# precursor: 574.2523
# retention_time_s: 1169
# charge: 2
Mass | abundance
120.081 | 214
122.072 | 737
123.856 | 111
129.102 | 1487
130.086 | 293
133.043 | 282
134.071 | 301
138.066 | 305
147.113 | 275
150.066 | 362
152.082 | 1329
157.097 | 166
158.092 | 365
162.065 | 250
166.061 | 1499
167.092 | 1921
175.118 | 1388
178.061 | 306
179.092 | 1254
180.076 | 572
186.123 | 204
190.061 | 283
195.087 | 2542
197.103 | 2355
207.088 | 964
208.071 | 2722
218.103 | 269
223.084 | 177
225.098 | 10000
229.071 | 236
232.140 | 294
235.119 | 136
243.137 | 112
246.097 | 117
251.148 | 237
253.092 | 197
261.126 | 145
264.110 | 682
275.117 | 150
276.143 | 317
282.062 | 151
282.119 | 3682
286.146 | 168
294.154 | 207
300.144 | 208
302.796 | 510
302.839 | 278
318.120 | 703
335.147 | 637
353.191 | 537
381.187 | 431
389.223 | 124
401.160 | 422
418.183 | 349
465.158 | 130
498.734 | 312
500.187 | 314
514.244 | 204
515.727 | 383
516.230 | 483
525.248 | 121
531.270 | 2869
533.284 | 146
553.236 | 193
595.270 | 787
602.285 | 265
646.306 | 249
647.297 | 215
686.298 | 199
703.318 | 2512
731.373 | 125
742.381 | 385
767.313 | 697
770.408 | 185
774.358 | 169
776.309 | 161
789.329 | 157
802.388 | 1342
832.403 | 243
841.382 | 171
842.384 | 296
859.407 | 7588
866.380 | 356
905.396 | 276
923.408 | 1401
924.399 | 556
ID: SHGVGDLM(+15.99)C(+57.02)R
Confidence: high, 99%
Elemental formula: C44H74N16O16S2
Calculated mass: 1146.4910 Da
Error: -0.8 ppm
Organism: Proteus mirabilis
Neutral mass: 1146.490 Da
Order taken from the database: S1-H2, G5-D6, L7-M8
Peak identities: 133.043 = imm. C(cam), 158.092 = y1-NH3+, 175.118 = y1+, 197.103 = a2+, 207.088 = b2-H2O+, 225.098 = b2+, 264.110 = b3-H2O+, 282.119 = b3+, 294.154 = internal-HGV, 318.120 = y2-NH3+, 335.147 = y2+, 353.191 = a4+, 381.187 = b4+, 418.183 = y3-CH4SO+, 465.158 = y3-NH3+, 531.270 = y4-CH4SO+, 553.236 = b6+, 595.270 = y4+, 703.318 = y6-CH4SO+, 767.313 = y6+, 802.388 = y7-CH4SO+, 859.407 = y8-CH4SO+, 866.380 = y7+, 905.396 = y8-H2O+, 923.408 = y8+

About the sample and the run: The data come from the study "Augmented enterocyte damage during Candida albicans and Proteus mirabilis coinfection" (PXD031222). The study's record names Candida albicans and Proteus mirabilis HI4320. Recorded for this sample: strain: HI4320; medium: KBM cell culture medium; treatment: none (unconditioned medium); time: 5 h. The digesting enzyme was trypsin. Instrument: Q Exactive HF.